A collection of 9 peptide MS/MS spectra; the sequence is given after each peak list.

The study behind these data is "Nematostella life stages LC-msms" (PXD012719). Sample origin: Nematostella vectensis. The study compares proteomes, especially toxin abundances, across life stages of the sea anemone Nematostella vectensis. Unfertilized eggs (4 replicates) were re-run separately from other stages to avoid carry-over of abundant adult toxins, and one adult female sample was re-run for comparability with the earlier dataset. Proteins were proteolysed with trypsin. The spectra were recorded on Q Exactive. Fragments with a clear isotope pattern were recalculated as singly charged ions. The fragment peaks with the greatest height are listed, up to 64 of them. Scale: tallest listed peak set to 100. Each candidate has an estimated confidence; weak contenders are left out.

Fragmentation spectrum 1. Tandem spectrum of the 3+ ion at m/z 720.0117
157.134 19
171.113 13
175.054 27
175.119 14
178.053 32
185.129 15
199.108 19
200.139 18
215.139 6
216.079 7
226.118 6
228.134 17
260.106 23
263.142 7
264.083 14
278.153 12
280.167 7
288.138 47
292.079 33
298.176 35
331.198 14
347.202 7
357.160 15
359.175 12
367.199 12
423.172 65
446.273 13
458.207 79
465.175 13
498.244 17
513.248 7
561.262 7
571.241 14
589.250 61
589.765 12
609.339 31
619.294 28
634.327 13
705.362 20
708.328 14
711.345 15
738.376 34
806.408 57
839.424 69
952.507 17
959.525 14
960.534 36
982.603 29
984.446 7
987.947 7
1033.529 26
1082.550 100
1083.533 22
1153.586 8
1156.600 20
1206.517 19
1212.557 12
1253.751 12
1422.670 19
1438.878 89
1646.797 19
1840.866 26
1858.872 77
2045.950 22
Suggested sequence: IADPDHDHTGFLTEYVATR
P(correct): 99%
Alternatives: n/a
Molecular formula: C95H140N26O32 | Precursor error: +0.3 ppm | Protein: Mitogen-activated protein kinase (NEMVEDRAFT_v1g116697, A7SFQ0)
Assignments: 175.12 (y1), 347.20 (y3), 446.27 (y4), 609.34 (y5), 738.38 (y6), 839.42 (y7), 952.51 (y8), 1156.60 (y10), 1646.80 (y14), 1858.87 (y16), 185.13 (b2), 1206.52 (b11), 1082.55 (y9-NH3), 1840.87 (y16-H2O), 157.13 (a2), 465.18 (internal-DPDH)

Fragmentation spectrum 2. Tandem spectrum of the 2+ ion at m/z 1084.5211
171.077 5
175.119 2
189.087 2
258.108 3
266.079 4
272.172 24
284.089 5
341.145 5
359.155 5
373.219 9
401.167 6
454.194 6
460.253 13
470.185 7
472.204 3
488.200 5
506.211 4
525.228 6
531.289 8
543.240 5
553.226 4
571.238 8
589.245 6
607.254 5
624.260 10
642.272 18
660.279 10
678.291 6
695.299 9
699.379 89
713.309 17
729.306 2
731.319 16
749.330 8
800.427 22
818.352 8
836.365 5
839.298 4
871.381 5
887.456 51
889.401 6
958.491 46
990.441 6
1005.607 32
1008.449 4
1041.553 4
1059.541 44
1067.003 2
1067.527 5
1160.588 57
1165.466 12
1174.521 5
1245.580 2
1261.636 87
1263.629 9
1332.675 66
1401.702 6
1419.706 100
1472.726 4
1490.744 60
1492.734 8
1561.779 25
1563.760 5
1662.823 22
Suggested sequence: STSTETAASATTTASTPAASTPR
P(correct): 99%
Alternatives: n/a
Molecular formula: C86H146N26O39 | Precursor error: +1.7 ppm | Protein: UV excision repair protein RAD23 (NEMVEDRAFT_v1g246958, A7SRL4)
Assignments: 175.12 (y1), 272.17 (y2), 373.22 (y3), 460.25 (y4), 531.29 (y5), 699.38 (y7), 800.43 (y8), 887.46 (y9), 958.49 (y10), 1059.54 (y11), 1160.59 (y12), 1261.64 (y13), 1332.68 (y14), 1419.71 (y15), 1490.74 (y16), 1561.78 (y17), 1662.82 (y18), 189.09 (b2), 506.21 (b5), 607.25 (b6), 678.29 (b7), 749.33 (b8), 836.37 (b9), 1008.45 (b11), 1401.70 (y15-H2O), 1472.73 (y16-H2O), 171.08 (b2-H2O), 258.11 (b3-H2O), 359.16 (b4-H2O), 488.20 (b5-H2O), 589.25 (b6-H2O), 660.28 (b7-H2O), 731.32 (b8-H2O), 818.35 (b9-H2O), 990.44 (b11-H2O)

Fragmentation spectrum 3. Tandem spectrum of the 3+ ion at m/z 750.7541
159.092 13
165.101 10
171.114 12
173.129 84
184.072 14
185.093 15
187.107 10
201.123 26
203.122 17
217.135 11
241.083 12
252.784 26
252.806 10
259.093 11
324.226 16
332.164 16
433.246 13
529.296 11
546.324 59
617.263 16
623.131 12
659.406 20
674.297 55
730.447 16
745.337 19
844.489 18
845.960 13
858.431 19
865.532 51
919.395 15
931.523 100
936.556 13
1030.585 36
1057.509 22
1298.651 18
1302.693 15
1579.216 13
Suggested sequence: SIMAPLLLLGIAGAAIAGFC(cam)YK
P(correct): 90%
Alternatives: n/a
Molecular formula: C105H172N24O26S2 | Precursor error: +3.9 ppm | Protein: Ankyrin repeat, SAM and basic leucine zipper domain-containing protein 1 (NEMVEDRAFT_v1g199674, A7RNE2)
Assignments: 617.26 (y4), 674.30 (y5), 745.34 (y6), 858.43 (y7), 1057.51 (y10), 1298.65 (y13), 201.12 (b2), 332.16 (b3), 173.13 (a2), 324.23 (internal-PLL)

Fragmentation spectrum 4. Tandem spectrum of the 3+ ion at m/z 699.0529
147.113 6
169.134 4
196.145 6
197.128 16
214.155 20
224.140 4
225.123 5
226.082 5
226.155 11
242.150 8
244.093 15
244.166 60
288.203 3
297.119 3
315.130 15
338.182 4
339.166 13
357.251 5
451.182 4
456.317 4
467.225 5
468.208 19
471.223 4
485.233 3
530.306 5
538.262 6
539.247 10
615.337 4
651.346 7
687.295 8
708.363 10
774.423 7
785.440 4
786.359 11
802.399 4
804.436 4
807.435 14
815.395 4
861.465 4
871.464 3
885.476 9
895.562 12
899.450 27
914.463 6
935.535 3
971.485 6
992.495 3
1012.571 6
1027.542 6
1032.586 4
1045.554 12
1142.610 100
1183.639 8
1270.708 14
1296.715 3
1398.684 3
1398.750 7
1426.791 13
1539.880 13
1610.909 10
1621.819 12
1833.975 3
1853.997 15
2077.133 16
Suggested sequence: QINEAIGVKPPFETDVIPK
P(correct): 99%
Alternatives: n/a
Molecular formula: C96H155N23O29 | Precursor error: +0.4 ppm
Assignments: 147.11 (y1), 244.17 (y2), 357.25 (y3), 456.32 (y4), 1045.55 (y9), 1142.61 (y10), 1270.71 (y11), 1426.79 (y13), 1539.88 (y14), 1610.91 (y15), 1854.00 (y17), 242.15 (b2), 485.23 (b4), 226.16 (y2-H2O), 1027.54 (y9-H2O), 224.14 (b2-H2O), 225.12 (b2-NH3), 338.18 (b3-H2O), 339.17 (b3-NH3), 467.23 (b4-H2O), 468.21 (b4-NH3), 538.26 (b5-H2O), 539.25 (b5-NH3), 651.35 (b6-H2O), 708.36 (b7-H2O), 807.44 (b8-H2O), 935.54 (b9-H2O), 1032.59 (b10-H2O), 1621.82 (b15-H2O), 1833.98 (b17-H2O), 214.16 (a2), 226.08 (internal-NE-H2O), 244.09 (internal-NE), 297.12 (internal-NEA-H2O), 315.13 (internal-NEA), 471.22 (internal-PPFE), 687.30 (internal-PPFETD)

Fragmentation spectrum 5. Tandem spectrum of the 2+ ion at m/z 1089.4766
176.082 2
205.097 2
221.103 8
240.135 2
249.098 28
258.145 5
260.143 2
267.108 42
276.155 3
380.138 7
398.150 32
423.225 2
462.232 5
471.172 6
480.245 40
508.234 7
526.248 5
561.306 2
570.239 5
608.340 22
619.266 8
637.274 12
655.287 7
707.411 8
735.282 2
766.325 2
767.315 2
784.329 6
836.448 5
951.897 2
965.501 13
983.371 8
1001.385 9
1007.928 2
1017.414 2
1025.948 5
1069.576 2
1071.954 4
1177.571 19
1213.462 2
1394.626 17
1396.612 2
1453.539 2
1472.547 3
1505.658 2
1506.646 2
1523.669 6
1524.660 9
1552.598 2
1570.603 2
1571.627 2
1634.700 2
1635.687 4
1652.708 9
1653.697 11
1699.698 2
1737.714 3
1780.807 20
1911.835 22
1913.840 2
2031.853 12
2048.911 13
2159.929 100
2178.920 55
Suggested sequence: EHMKEEGC(cam)PDEEVKGFEK
P(correct): 99%
Alternatives: n/a
Molecular formula: C91H140N24O34S2 | Precursor error: -0.9 ppm | Protein: TCTP domain-containing protein (NEMVEDRAFT_v1g132059, A7SUA9)
Assignments: 276.16 (y2), 423.23 (y3), 480.25 (y4), 608.34 (y5), 707.41 (y6), 836.45 (y7), 965.50 (y8), 1177.57 (y10), 1394.63 (y12), 1523.67 (y13), 1652.71 (y14), 1780.81 (y15), 1911.84 (y16), 2048.91 (y17), 267.11 (b2), 398.15 (b3), 526.25 (b4), 655.29 (b5), 784.33 (b6), 1001.39 (b8), 1213.46 (b10), 1570.60 (b13), 951.90 (b16 2+), 2031.85 (b17), 258.15 (y2-H2O), 462.23 (y4-H2O), 1505.66 (y13-H2O), 1506.65 (y13-NH3), 1634.70 (y14-H2O), 1635.69 (y14-NH3), 249.10 (b2-H2O), 380.14 (b3-H2O), 508.23 (b4-H2O), 637.27 (b5-H2O), 766.33 (b6-H2O), 983.37 (b8-H2O), 1453.54 (b12-H2O), 1552.60 (b13-H2O), 1737.71 (b15-H2O), 205.10 (internal-GF), 260.14 (internal-MK), 471.17 (internal-PDEE), 570.24 (internal-PDEEV), 1524.66 (y13 M+1)

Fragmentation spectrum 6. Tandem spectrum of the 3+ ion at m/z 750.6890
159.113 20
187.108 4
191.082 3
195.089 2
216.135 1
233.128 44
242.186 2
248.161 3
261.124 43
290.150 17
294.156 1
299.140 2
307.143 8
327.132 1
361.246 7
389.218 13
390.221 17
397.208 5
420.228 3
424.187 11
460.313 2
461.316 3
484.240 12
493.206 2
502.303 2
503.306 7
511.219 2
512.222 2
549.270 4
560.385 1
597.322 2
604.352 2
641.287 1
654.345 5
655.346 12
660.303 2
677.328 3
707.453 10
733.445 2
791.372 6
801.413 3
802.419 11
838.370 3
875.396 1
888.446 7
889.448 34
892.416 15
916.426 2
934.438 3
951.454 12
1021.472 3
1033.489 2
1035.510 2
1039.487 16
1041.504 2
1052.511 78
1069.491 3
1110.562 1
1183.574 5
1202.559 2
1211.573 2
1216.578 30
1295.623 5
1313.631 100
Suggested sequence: IKFGFEDNPYFTNQEIC(cam)K
P(correct): 90%
Alternatives: n/a
Molecular formula: C103H148N24O31S | Precursor error: -0.5 ppm | Protein: Protein SET (NEMVEDRAFT_v1g163440, A7RW70)
Assignments: 307.14 (y2), 420.23 (y3), 549.27 (y4), 677.33 (y5), 791.37 (y6), 892.42 (y7), 1039.49 (y8), 1202.56 (y9), 242.19 (b2), 951.45 (b8), 1211.57 (b10), 660.30 (y5-NH3), 875.40 (y7-NH3), 1021.47 (y8-H2O), 934.44 (b8-NH3), 1183.57 (a10)

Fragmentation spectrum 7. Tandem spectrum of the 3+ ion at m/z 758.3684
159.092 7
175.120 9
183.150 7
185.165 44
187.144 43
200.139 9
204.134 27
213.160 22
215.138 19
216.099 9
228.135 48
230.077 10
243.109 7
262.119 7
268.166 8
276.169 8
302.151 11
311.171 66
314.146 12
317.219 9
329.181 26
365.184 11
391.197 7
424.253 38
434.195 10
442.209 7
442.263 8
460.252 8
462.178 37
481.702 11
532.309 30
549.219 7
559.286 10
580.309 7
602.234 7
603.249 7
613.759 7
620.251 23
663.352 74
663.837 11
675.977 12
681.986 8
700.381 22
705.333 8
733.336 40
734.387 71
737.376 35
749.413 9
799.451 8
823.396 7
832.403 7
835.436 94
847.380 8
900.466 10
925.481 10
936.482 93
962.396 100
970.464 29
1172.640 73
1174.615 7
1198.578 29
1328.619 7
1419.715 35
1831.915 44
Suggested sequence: LVPGFC(cam)SALNDYTTAMTNLGK
P(correct): 99%
Alternatives: n/a
Molecular formula: C99H157N25O32S2 | Precursor error: -1.5 ppm | Protein: Fe2OG dioxygenase domain-containing protein (NEMVEDRAFT_v1g238327, A7RHL8)
Assignments: 204.13 (y2), 317.22 (y3), 532.31 (y5), 663.35 (y6), 734.39 (y7), 835.44 (y8), 936.48 (y9), 1328.62 (y12), 213.16 (b2), 832.40 (b8), 185.17 (a2), 302.15 (internal-PGF), 311.17 (internal-TNL-H2O), 329.18 (internal-TNL), 462.18 (internal-PGFC(cam)), 620.25 (internal-PGFC(cam)SA)

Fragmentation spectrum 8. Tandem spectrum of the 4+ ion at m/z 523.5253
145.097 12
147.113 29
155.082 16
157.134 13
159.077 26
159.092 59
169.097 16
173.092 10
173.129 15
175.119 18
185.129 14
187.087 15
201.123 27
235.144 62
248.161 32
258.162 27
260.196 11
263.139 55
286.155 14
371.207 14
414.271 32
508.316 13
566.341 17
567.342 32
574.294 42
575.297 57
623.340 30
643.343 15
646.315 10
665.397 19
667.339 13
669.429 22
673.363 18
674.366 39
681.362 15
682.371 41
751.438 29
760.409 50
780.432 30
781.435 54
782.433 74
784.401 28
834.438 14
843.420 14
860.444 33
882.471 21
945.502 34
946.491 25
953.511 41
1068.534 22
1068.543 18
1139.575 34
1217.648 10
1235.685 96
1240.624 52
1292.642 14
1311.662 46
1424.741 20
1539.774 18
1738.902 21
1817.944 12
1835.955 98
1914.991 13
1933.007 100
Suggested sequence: TGPPAKDLATADAMKDFITK
P(correct): 99%
Alternatives: n/a
Molecular formula: C92H151N23O30S | Precursor error: +0.1 ppm | Protein: Protein disulfide-isomerase (NEMVEDRAFT_v1g118540, A7SHH5)
Assignments: 147.11 (y1), 248.16 (y2), 508.32 (y4), 623.34 (y5), 751.44 (y6), 882.47 (y7), 953.51 (y8), 1068.54 (y9), 1139.58 (y10), 1240.62 (y11), 1311.66 (y12), 1424.74 (y13), 1539.77 (y14), 834.44 (y15 2+), 1738.90 (y16), 1835.96 (y17), 1933.01 (y18), 159.08 (b2), 667.34 (b7), 780.43 (b8), 1817.94 (y17-H2O), 1914.99 (y18-H2O)

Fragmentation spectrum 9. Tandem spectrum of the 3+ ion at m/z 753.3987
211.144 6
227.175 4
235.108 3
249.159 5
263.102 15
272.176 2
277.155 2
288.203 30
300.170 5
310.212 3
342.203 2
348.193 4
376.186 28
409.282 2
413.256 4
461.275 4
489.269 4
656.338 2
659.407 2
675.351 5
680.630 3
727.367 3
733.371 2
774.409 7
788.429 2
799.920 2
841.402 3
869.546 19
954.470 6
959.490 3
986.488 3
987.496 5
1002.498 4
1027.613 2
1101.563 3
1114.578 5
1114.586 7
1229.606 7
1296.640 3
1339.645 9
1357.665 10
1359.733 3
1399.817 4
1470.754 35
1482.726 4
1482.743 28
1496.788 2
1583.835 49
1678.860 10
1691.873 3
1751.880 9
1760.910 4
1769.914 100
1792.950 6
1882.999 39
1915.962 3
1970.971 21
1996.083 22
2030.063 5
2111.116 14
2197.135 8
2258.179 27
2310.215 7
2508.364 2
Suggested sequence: FDLLWLIQDKPDKENDLR
P(correct): 99%
Alternatives: n/a
Molecular formula: C103H160N26O31 | Precursor error: -0.0 ppm | Protein: DNA replication licensing factor MCM7 (MCM7, A7SEF9)
Assignments: 288.20 (y2), 774.41 (y6), 986.49 (y8), 1114.59 (y9), 1229.61 (y10), 1357.67 (y11), 1470.75 (y12), 1583.84 (y13), 1769.91 (y14), 1883.00 (y15), 1996.08 (y16), 2111.12 (y17), 263.10 (b2), 376.19 (b3), 489.27 (b4), 675.35 (b5), 788.43 (b6), 1970.97 (b16), 727.37 (y12-NH3 2+), 235.11 (a2), 348.19 (a3), 461.28 (a4), 2258.18 (precursor), 227.18 (internal-LL), 272.18 (internal-LW-CO), 300.17 (internal-LW), 342.20 (internal-DLL), 413.26 (internal-LLW)